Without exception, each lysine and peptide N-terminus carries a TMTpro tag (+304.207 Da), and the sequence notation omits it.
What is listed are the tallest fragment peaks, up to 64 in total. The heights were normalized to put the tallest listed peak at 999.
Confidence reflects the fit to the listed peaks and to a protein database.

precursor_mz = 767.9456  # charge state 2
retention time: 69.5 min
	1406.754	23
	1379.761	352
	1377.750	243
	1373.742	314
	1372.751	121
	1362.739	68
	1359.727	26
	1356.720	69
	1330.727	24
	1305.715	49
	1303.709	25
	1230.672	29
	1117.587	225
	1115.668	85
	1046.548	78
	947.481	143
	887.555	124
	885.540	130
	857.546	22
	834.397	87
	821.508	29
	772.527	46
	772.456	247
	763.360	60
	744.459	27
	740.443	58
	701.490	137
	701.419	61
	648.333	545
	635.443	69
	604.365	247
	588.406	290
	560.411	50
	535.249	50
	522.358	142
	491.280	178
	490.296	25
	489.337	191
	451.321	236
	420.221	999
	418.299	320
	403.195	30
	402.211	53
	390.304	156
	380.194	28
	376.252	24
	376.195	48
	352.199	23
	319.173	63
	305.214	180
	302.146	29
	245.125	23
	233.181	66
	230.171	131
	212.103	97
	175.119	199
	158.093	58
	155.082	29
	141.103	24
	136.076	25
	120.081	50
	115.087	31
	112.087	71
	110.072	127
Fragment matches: 112.087 is Imm-R-NH3; 158.093 is y1-NH3; 175.119 is y1; 245.125 is y2-NH3; 302.146 is y3-NH3; 305.214 is whole tag; 319.173 is y3; 390.304 is a1; 402.211 is y4-H2O; 403.195 is y4-NH3; 418.299 is b1; 420.221 is y4; 489.337 is b2; 535.249 is y5; 560.411 is a3; 588.406 is b3; 648.333 is y6; 701.490 is b4; 763.360 is y7; 772.527 is b5; 834.397 is y8; 887.555 is b6; 947.481 is y9; 1046.548 is y10; 1115.668 is b8; 1117.587 is y11
Peptide call: IAVIADLDTGSR
Confidence: 99%
Not ruled out: none found
Formula: C60[13C]7H116N16[15N]2O22
Precursor error: +5.2 ppm
Explained intensity: 55%
Residues whose order the peaks leave open: G10-S11

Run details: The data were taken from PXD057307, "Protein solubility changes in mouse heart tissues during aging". Taxon: Mus musculus. Experimental condition: material: heart tissue; fraction: 40. Enzyme: trypsin. Spectra were recorded on Q Exactive HF using HCD fragmentation.